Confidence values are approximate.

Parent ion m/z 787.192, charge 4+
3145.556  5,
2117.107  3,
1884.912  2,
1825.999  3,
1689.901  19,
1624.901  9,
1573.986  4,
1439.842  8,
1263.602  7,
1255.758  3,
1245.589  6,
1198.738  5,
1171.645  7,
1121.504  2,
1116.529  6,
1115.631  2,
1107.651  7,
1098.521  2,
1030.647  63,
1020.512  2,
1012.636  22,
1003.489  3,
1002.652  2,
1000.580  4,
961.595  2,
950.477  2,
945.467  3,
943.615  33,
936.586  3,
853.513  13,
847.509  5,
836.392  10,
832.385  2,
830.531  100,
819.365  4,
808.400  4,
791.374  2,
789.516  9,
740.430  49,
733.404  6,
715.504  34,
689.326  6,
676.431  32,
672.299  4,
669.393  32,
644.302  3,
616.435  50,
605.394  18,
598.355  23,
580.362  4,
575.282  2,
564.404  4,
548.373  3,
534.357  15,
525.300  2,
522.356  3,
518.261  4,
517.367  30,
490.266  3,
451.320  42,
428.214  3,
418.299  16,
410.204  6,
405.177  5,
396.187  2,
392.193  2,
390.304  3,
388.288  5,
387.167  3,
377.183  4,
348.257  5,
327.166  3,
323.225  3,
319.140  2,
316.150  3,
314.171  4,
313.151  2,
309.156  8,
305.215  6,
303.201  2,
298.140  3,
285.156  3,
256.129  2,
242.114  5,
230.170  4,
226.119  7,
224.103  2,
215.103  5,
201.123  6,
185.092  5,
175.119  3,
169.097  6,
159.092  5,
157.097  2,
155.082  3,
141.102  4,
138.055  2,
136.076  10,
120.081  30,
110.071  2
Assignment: (+304.21)-LVVVDISPAGTTPGSYLGNFIAAM(+15.99)K(+304.21), firm, 99%
Modified residues: a TMTpro tag on the N-terminus, oxidation on M24 and a TMTpro tag on K25 | Molecular formula: C131[13C]14H235N29[15N]4O41S | Share of listed intensity explained: 79% | Bonds covered: 16 of 24
Annotation: 120.081 imm F, 136.076 imm Y, 141.102 int. PA-CO, 155.082 int. PG, 157.097 int. SP-CO, 169.097 int. PA, 185.092 int. SP, 201.123 int. IS, 215.103 int. VD, 224.103 int. PGS-H2O, 226.119 int. PAG, 242.114 int. PGS, 256.129 int. SPA, 285.156 int. LGN, 298.140 int. DIS-H2O, 305.215 whole tag, 313.151 int. SPAG, 314.171 int. VVD, 316.150 int. DIS, 319.140 int. GNF, 327.166 int. PAGT, 390.304 a(1)+, 405.177 int. PGSY, 418.299 b(1)+, 428.214 int. PAGTT, 451.320 y(1)+, 517.367 b(2)+, 518.261 int. PGSYL, 534.357 y(2)-CH4SO+, 575.282 int. PGSYLG, 598.355 y(2)+, 605.394 y(3)-CH4SO+, 616.435 b(3)+, 669.393 y(3)+, 676.431 y(4)-CH4SO+, 715.504 b(4)+, 740.430 y(4)+, 789.516 y(5)-CH4SO+, 830.531 b(5)+, 853.513 y(5)+, 936.586 y(6)-CH4SO+, 943.615 b(6)+, 1000.580 y(6)+, 1002.652 a(7)+, 1012.636 b(7)-H2O+, 1030.647 b(7)+, 1107.651 y(8)-CH4SO+, 1171.645 y(8)+, 1198.738 b(9)+, 1255.758 b(10)+, 1439.842 b(12)-H2O+, 1624.901 y(13)-CH4SO+

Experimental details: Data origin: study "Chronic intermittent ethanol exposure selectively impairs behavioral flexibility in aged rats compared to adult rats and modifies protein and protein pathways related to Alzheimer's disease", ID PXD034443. Sample from Rattus norvegicus. Recorded for this sample: material: hippocampus; time: young adult (8 weeks old at start); tmt mix: ethanol gavage and water gavage rats; fraction: 19. Peptides were produced with trypsin as the protease. The mass spectrometer was Q Exactive HF.